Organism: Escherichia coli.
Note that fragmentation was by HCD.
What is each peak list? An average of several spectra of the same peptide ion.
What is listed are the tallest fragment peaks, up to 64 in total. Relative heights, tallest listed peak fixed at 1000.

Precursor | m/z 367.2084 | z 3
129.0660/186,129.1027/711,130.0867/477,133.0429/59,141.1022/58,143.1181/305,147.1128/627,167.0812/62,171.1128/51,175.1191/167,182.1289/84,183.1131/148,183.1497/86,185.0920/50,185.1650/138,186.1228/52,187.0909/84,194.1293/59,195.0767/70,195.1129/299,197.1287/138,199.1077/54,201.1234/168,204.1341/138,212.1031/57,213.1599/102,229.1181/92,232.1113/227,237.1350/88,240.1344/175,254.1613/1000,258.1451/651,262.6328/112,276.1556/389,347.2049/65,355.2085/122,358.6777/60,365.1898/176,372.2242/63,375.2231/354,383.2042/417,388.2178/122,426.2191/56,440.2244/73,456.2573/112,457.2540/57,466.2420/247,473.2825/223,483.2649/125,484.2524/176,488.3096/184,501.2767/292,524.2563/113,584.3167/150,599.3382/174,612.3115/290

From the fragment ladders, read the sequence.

The precursor m/z of 367.2084 at charge 3+ translates to a neutral mass of 1098.603 Da.

The y series goes from the C-terminus, and its starting value is water plus a proton (19.018):
y1 147.1128: +128.0950 = K
y2 276.1556: +129.0428 = E
y3 375.2231: +99.0675 = V
y4 488.3096: +113.0865 = L/I
Whole peptide (MH+) minus the last y ion: 611.30 = residues left unassigned

b ions read from the N-terminal end; the starting point is a proton (1.007):
b2 254.1613: +253.1540 = a gap that could be P + R
b3 383.2042: +129.0429 = E
b4 484.2524: +101.0482 = T
b5 612.3115: +128.0591 = Q

Reading, N- to C-terminus: <gap 253.1540>ETQLVEK (unresolved stretches are given as masses). Any L could be I.

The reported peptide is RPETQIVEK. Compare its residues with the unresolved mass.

253.1540 = RP (calculated 253.154)
Its calculated mass is 1098.603 Da, and the precursor gives 1098.603.

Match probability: 99%
Identified fragments: 147.11 y1, 276.16 y2, 375.22 y3, 488.31 y4, 254.16 b2, 383.20 b3, 484.25 b4, 612.31 b5, 129.10 y1-18, 130.09 y1-17, 258.15 y2-18, 599.34 y5-17, 237.14 b2-17, 365.19 b3-18, 466.24 b4-18, 355.21 a3, 456.26 a4, 584.32 a5, 185.17 int IV-28, 201.12 int VE-28, 213.16 int IV, 229.12 int VE, 457.25 a4 iso1